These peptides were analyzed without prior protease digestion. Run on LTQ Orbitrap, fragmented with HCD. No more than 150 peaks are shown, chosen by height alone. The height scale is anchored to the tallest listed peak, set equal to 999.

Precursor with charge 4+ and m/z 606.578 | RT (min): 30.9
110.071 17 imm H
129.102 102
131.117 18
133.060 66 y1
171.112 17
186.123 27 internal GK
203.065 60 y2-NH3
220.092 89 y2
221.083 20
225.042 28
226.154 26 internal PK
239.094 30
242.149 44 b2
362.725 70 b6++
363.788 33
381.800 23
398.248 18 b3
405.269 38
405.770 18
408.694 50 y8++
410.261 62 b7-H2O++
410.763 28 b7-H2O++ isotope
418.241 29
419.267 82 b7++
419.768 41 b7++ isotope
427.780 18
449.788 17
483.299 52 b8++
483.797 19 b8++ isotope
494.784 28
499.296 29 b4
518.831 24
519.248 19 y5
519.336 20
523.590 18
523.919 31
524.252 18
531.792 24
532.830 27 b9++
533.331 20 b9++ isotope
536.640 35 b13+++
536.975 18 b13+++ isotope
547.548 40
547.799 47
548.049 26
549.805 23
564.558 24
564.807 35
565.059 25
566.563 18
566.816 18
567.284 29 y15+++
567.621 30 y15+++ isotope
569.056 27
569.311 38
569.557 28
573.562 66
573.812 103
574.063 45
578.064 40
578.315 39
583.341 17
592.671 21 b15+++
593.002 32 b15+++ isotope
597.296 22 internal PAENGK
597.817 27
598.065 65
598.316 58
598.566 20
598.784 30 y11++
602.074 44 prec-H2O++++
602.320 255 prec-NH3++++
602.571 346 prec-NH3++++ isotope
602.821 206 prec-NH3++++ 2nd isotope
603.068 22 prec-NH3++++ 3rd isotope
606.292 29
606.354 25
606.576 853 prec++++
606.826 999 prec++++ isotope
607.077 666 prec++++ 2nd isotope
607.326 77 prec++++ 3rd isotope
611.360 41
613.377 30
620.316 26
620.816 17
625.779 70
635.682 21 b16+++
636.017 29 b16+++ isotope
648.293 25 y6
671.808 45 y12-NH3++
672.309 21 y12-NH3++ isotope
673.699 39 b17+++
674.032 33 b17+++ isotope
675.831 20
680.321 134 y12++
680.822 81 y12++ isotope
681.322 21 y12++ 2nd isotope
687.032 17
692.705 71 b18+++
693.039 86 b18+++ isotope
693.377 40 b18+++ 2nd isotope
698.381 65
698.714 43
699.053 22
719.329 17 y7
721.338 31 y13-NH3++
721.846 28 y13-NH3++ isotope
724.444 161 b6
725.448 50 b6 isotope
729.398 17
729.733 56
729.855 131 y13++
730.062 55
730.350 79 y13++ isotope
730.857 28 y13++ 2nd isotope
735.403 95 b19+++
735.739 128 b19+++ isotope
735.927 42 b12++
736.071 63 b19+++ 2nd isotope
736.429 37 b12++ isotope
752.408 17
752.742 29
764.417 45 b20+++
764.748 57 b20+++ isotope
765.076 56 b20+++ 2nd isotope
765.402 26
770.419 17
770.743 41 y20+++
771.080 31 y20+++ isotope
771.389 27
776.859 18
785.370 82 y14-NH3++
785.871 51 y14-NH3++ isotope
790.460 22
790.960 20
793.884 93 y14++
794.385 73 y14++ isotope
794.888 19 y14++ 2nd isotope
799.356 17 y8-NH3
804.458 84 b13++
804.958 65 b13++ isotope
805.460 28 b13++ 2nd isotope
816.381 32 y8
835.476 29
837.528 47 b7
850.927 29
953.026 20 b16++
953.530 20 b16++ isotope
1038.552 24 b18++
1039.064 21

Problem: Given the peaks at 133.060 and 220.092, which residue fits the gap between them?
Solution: A residue mass of 87.032, that of serine (S), matches the observed gap of 87.032.

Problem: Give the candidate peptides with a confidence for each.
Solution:
#1 IQRTPKIQVYSRHPAENGKSN, probability 0.99